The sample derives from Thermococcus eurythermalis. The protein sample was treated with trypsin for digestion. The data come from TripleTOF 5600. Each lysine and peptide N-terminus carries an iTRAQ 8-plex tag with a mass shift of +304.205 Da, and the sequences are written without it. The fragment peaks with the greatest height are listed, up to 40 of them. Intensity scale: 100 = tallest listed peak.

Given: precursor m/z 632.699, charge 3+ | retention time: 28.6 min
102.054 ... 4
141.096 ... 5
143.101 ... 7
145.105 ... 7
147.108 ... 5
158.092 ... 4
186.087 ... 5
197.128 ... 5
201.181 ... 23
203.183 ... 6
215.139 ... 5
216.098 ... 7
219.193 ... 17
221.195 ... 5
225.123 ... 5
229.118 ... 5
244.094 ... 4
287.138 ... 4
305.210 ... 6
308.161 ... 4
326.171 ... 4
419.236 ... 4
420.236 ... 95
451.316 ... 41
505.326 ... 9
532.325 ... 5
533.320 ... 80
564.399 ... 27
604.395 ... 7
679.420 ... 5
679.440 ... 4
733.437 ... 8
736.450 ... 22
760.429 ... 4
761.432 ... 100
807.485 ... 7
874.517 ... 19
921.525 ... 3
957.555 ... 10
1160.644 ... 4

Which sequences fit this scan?
DIVELTNAGDLK
ID confidence: very high

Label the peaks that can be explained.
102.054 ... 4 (imm E)
141.096 ... 5 (?)
143.101 ... 7 (?)
145.105 ... 7 (?)
147.108 ... 5 (?)
158.092 ... 4 (int. NA-CO)
186.087 ... 5 (int. NA)
197.128 ... 5 (int. LT-H2O)
201.181 ... 23 (?)
203.183 ... 6 (?)
215.139 ... 5 (int. LT)
216.098 ... 7 (int. TN)
219.193 ... 17 (?)
221.195 ... 5 (?)
225.123 ... 5 (?)
229.118 ... 5 (int. VE)
244.094 ... 4 (int. AGD)
287.138 ... 4 (?)
305.210 ... 6 (intact tag)
308.161 ... 4 (?)
326.171 ... 4 (?)
419.236 ... 4 (?)
420.236 ... 95 (b1)
451.316 ... 41 (y1)
505.326 ... 9 (a2)
532.325 ... 5 (?)
533.320 ... 80 (b2)
564.399 ... 27 (y2)
604.395 ... 7 (a3)
679.420 ... 5 (y3)
679.440 ... 4 (?)
733.437 ... 8 (a4)
736.450 ... 22 (y4)
760.429 ... 4 (?)
761.432 ... 100 (b4)
807.485 ... 7 (y5)
874.517 ... 19 (b5)
921.525 ... 3 (y6)
957.555 ... 10 (b6-H2O)
1160.644 ... 4 (b8)

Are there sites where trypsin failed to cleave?
Zero.

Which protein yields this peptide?
Elongation factor 2 (fusA, A0A097QW53), residues 225 to 236.

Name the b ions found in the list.
b1, b2, b4, b5 and b8.

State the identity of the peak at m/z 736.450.
m/z 736.450 = y4; the last 4 residues (GDLK), charge 1+.